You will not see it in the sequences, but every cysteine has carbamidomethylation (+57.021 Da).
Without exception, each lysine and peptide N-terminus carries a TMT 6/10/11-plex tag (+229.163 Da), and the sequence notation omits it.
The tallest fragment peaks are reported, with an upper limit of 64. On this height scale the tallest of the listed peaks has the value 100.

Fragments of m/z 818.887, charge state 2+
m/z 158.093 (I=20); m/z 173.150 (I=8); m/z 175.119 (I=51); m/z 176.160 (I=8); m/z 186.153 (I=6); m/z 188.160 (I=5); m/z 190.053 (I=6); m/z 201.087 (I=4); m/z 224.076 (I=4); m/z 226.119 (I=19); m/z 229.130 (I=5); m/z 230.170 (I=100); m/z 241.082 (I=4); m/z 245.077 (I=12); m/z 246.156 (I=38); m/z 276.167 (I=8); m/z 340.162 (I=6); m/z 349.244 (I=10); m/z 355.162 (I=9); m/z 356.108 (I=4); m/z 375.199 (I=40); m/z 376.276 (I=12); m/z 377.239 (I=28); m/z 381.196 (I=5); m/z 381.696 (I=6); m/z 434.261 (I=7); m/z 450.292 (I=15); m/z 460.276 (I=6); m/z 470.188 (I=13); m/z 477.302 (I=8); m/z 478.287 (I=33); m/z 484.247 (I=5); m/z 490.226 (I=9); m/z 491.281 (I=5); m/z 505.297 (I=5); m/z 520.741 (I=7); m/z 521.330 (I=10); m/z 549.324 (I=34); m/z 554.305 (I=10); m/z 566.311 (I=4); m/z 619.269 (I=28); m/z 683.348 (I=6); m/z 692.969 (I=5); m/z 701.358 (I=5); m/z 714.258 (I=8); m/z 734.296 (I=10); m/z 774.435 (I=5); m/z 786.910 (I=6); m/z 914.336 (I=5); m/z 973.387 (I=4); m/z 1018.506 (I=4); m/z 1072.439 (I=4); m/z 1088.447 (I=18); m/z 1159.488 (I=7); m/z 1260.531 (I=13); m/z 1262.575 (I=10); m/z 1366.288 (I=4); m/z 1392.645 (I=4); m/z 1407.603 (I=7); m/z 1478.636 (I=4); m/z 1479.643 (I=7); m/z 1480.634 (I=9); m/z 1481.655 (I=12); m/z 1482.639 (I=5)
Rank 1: FTAPQEDEDEAR [very high]
Modified residues: only the fixed ones; Elemental formula: C66[13C]4H106N17[15N]O27; Theoretical neutral mass: 1635.7579 Da; Bond coverage: 10 of 11; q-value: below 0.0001; Organism: Mus musculus
Fragment matches: 230.170 = tag ion | 175.119 = y1 | 375.199 = y3 | 246.156 = y2 | 549.324 = b3 | 478.287 = b2 | 619.269 = y5 | 377.239 = b1 | 158.093 = y1-NH3 | 226.119 = internal PQ | 1088.447 = y9 | 450.292 = a2 | 470.188 = internal PQED | 1260.531 = y11 | 245.077 = internal ED | 521.330 = a3 | 734.296 = y6 | 349.244 = a1 | 1262.575 = b9 | 490.226 = y4 | 355.162 = internal PQE | 714.258 = internal PQEDED | 1159.488 = y10 | 460.276 = b2-H2O | 774.435 = b5 | 229.130 = y2-NH3 | 1018.506 = b7 | 973.387 = y8-H2O | 201.087 = internal EA

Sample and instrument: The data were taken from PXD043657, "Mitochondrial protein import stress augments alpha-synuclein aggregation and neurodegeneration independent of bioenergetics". The sample was sourced from Mus musculus. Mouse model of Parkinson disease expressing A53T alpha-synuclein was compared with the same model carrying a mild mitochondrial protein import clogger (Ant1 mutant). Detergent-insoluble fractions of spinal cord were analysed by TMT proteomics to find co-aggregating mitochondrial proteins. Digest: trypsin. Instrument used: Orbitrap Fusion Lumos.